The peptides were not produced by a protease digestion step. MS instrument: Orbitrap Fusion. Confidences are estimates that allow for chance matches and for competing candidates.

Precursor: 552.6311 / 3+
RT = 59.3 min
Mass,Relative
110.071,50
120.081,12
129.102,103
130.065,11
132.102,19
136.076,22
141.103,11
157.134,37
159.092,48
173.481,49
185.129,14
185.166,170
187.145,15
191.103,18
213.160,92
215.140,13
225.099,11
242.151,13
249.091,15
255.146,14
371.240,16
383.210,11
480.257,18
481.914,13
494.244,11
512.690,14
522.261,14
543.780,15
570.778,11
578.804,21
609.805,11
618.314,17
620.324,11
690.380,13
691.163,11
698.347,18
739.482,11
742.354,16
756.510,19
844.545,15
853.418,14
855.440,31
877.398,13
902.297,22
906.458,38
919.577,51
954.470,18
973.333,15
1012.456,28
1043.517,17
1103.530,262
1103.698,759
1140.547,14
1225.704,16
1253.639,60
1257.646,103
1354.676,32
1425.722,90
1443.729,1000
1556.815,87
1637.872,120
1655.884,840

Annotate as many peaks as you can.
[(191.103, "y2"), (690.380, "y8"), (906.458, "y10"), (1043.517, "y11"), (522.261, "y11++"), (578.804, "y12++"), (1257.646, "y13"), (1443.729, "y14"), (481.914, "y14+++"), (1556.815, "y15"), (213.160, "b2"), (620.324, "y13-H2O++"), (1425.722, "y14-H2O"), (185.166, "a2"), (1655.884, "prec"), (110.071, "immonium H"), (159.092, "immonium W")]

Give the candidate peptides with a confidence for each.
1) VLWTLHSEGSGGKLTA (near certain, 99%)